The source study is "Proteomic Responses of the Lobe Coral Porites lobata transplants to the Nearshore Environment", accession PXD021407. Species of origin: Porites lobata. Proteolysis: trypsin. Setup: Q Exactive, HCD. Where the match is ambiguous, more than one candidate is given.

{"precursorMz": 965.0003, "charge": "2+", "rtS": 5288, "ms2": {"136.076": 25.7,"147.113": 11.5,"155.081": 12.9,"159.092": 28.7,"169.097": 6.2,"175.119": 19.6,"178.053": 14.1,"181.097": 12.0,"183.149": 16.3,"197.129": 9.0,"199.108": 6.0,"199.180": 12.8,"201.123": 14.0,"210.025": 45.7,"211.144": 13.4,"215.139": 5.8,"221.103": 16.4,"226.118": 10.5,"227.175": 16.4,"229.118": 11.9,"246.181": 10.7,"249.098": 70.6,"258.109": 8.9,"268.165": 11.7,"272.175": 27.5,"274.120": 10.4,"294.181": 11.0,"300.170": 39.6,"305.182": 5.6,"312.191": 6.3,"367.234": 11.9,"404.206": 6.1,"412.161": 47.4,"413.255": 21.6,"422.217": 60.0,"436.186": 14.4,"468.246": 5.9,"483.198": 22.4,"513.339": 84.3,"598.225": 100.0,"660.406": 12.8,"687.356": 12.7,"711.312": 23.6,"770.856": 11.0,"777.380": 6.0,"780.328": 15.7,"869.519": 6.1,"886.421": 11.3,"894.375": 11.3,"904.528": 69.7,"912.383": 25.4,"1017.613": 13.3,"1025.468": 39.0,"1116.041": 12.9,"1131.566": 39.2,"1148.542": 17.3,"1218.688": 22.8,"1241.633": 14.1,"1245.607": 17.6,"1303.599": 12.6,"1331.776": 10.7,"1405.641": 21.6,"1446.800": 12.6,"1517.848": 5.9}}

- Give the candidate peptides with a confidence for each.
  (-17.03)-QHYADLSNLPFFPGLVK
Certainty: 99%

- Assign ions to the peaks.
  598.225 = b5; 513.339 = y5; 249.098 = b2; 904.528 = y8; 412.161 = b3; 1025.468 = b9; 136.076 = Y immonium; 912.383 = b8; 711.312 = b6; 1218.688 = y11; 483.198 = b4; 221.103 = a2; 183.149 = LP-CO internal; 780.328 = b7-H2O; 201.123 = LS internal; 211.144 = LP internal; 1017.613 = y9; 155.081 = PG internal; 660.406 = y6; 1446.800 = y13; 229.118 = DL internal; 367.234 = PGLV internal; 268.165 = PGL internal; 147.113 = y1; 894.375 = b8-H2O; 246.181 = y2; 1331.776 = y12; 1517.848 = y14

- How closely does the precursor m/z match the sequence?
  m/z calculated: 964.9989. Resulting error: +1.5 ppm.